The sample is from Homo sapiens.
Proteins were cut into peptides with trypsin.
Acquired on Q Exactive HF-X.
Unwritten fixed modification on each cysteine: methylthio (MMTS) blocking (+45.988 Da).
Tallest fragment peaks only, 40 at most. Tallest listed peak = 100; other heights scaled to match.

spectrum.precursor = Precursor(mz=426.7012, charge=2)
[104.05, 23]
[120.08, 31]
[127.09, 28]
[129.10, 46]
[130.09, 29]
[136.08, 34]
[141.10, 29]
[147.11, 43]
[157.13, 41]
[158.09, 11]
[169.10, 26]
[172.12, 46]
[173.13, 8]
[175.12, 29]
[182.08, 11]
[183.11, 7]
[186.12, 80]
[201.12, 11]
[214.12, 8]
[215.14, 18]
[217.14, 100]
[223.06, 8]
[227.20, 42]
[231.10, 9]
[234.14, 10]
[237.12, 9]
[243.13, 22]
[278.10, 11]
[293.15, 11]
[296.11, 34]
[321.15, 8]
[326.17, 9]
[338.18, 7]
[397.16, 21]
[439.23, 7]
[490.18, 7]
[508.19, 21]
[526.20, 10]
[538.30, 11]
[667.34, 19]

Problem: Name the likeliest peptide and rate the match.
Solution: NVIETCK
Probability: 98%

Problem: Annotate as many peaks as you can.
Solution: y1-H2O+ (129.10), y1-NH3+ (130.09), y1+ (147.11), a2+ (186.12), b2+ (214.12), y2-H2O+ (278.10), y2+ (296.11), y3+ (397.16), y4-H2O+ (508.19), y4+ (526.20)

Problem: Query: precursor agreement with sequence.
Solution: Theoretical m/z 426.7013; mass error -0.3 ppm.

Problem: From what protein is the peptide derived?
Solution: Sterol-4-alpha-carboxylate 3-dehydrogenase, decarboxylating (NSDHL, Q15738), residues 127 to 133.